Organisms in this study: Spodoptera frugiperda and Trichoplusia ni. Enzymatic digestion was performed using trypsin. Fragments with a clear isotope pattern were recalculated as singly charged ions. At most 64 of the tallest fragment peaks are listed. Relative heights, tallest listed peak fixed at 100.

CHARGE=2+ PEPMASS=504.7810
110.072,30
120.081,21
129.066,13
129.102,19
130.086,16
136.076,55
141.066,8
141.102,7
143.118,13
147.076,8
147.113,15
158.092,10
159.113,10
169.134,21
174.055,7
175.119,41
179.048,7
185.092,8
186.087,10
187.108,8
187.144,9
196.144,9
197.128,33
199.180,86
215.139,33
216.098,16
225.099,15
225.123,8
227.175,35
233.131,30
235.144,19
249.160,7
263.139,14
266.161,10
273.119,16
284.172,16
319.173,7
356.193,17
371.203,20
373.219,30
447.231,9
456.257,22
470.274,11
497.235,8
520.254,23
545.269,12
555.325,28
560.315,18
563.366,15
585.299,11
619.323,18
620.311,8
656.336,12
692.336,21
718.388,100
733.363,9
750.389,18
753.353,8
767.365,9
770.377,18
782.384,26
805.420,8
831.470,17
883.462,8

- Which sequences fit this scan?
  LLYVM[+15.9949]PTR, probability 99%

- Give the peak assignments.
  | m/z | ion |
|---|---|
| 136.076 | immonium Y |
| 158.092 | y1-NH3 |
| 175.119 | y1 |
| 199.180 | a2 |
| 227.175 | b2 |
| 356.193 | y3-NH3 |
| 373.219 | y3 |
| 456.257 | y4-CH4SO |
| 520.254 | y4 |
| 555.325 | y5-CH4SO |
| 619.323 | y5 |
| 718.388 | y6-CH4SO |
| 782.384 | y6 |
| 831.470 | y7-CH4SO |

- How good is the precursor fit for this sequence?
  Taking 504.7810 as the calculated m/z, the error equals +0.1 ppm.